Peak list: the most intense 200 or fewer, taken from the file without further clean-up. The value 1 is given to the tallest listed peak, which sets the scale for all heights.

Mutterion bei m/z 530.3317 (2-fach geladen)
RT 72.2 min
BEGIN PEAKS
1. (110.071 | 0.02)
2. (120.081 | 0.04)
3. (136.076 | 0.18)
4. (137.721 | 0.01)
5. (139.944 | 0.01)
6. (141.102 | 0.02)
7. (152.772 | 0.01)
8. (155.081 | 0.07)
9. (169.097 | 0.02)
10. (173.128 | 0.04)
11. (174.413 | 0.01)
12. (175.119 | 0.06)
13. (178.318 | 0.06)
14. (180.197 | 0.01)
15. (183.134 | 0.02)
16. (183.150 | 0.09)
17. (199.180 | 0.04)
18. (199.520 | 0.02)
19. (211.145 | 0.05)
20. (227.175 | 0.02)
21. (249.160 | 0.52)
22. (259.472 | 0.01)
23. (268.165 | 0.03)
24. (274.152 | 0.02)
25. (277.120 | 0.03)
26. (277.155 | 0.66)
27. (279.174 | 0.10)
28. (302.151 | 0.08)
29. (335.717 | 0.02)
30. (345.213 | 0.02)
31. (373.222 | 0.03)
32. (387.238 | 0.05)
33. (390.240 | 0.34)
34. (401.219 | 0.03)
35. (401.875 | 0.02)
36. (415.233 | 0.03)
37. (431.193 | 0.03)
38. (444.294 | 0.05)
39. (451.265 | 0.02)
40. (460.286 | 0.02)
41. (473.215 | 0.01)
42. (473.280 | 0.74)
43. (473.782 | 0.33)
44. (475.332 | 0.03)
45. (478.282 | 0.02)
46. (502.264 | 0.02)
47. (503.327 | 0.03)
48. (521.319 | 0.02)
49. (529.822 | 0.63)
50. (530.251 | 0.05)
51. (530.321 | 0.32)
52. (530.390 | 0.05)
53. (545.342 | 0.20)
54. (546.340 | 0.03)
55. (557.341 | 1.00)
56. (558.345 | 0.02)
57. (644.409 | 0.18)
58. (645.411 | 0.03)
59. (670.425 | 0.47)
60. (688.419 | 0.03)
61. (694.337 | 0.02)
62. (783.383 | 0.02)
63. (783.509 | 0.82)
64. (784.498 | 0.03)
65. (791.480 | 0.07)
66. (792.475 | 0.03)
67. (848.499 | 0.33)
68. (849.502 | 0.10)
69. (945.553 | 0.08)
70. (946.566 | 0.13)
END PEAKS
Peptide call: LYILPTALR
Probability correct: 99%
Modifications: none | Error: +0.0 ppm | Intensity explained: 51% | Backbone bonds with an ion: 6 of 8 | Precursor neutral mass: 1058.649 Da | Residues whose order the peaks leave open: T6-L8
Matched peaks: 136.076 -> imm(Y), 175.119 -> y1, 199.180 -> int. IL-CO, 227.175 -> int. IL, 249.160 -> a2, 277.155 -> b2, 279.174 -> y5++, 335.717 -> y6++, 390.240 -> b3, 460.286 -> y4, 503.327 -> b4, 557.341 -> y5, 558.345 -> y5 iso1, 670.425 -> y6, 783.509 -> y7, 946.566 -> y8
Likely also present: LPGFVTGLVR [z=2] - 211.145 -> b2, 268.165 -> b3, 415.233 -> b4, 444.294 -> y4, 545.342 -> y5, 644.409 -> y6, 791.480 -> y7, 848.499 -> y8, 945.553 -> y9

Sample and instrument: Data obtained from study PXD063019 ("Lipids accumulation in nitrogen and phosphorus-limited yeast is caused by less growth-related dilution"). Species in the dataset: Yarrowia lipolytica and Rhodotorula toruloides. Peptides were produced with trypsin as the protease. Precursors were fragmented using HCD.